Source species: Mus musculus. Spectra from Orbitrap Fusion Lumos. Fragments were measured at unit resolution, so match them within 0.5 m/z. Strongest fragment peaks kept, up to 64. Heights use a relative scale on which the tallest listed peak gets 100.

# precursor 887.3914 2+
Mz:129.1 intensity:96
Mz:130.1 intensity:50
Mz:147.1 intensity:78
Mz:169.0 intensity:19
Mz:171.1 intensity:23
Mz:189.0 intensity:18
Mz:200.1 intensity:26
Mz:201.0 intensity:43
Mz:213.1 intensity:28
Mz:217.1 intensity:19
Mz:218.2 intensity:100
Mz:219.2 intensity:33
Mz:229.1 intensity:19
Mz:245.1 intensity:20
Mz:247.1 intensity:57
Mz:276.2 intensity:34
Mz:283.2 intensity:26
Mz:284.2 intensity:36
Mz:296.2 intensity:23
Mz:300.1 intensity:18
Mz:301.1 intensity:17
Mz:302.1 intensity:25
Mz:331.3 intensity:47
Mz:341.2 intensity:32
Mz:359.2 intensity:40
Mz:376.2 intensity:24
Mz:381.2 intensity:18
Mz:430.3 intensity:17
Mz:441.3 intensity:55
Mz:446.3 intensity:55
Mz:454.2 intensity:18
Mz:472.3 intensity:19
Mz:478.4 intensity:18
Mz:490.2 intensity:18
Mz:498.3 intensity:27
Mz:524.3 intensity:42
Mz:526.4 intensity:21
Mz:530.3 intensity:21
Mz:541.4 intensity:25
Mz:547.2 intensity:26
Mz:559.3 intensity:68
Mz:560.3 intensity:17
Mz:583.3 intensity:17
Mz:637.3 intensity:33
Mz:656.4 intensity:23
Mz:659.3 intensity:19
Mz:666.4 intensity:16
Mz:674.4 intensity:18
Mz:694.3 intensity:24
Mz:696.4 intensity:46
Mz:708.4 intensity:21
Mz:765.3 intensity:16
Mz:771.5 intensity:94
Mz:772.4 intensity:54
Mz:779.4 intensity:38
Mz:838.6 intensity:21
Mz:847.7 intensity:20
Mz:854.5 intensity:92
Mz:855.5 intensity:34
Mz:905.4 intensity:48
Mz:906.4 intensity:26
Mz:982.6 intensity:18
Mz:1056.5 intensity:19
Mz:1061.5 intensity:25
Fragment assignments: [(147.1, "y1 +K"), (218.2, "y2 +A"), (331.3, "y3 +L"), (446.3, "y4 +D"), (559.3, "y5 +I"), (674.4, "y6 +D"), (771.5, "y7 +P"), (247.1, "b2 +MD"), (376.2, "b3 +E"), (547.2, "b5 +GN"), (694.3, "b6 +F"), (129.1, "y1-H2O"), (200.1, "y2-H2O"), (656.4, "y6-H2O"), (854.5, "y8-H3PO4"), (982.6, "y9-H3PO4"), (229.1, "b2-H2O"), (905.4, "b8-H3PO4"), (765.3, "b14-H3PO4++"), (838.6, "parent-H3PO4++"), (560.3, "y5 M+1"), (772.4, "y7 M+1"), (855.5, "y8-H3PO4 M+1"), (906.4, "b8-H3PO4 M+1")]
Proposed sequence: MDEGNFKT(+79.97)PDIDLAK (confidence 0.99)
PTMs: phosphorylation on T8; Calculated monoisotopic mass: 1772.7692 Da; Mass error: -0.5 ppm; Explained intensity: 51%; Measured neutral mass: 1772.768 Da; Stretches of unproven order: M1-D2, G4-N5, K7-T8